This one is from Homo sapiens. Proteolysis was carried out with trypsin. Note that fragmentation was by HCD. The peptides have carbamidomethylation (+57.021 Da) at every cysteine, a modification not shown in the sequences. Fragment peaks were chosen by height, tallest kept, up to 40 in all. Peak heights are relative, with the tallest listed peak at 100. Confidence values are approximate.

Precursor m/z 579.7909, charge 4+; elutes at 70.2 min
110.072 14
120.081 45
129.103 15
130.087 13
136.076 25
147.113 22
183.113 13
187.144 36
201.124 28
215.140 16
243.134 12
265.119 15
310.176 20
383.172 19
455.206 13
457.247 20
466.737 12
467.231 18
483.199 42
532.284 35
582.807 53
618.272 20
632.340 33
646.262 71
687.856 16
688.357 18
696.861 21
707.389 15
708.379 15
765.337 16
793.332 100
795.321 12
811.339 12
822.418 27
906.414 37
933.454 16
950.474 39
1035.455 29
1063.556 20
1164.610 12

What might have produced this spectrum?
EYAHYFLEVTLQDHIFYK
How sure: very strong, 99%

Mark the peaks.
110.07 is imm(H); 120.08 is imm(F); 129.10 is y_1-H2O; 130.09 is y_1-NH3; 136.08 is imm(Y); 147.11 is y_1; 183.11 is int VT-H2O; 187.14 is int TL-CO; 201.12 is int VT; 215.14 is int TL; 243.13 is int LE; 265.12 is a_2; 310.18 is y_2; 457.25 is y_3; 466.74 is y_7-H2O 2+; 467.23 is y_7-NH3 2+; 483.20 is b_4-H2O; 532.28 is y_8 2+; 582.81 is y_9 2+; 632.34 is y_10 2+; 646.26 is b_5-H2O; 687.86 is y_11-H2O 2+; 688.36 is y_11-NH3 2+; 696.86 is y_11 2+; 707.39 is y_5; 793.33 is b_6-H2O; 811.34 is b_6; 822.42 is y_6; 906.41 is b_7-H2O; 933.45 is y_7-NH3; 950.47 is y_7; 1035.46 is b_8-H2O; 1063.56 is y_8; 1164.61 is y_9

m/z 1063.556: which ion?
The signal at m/z 1063.556 corresponds to y_8, namely the last 8 residues (LQDHIFYK), charge 1+.

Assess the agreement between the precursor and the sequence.
Expected m/z 579.7888; deviation +3.5 ppm.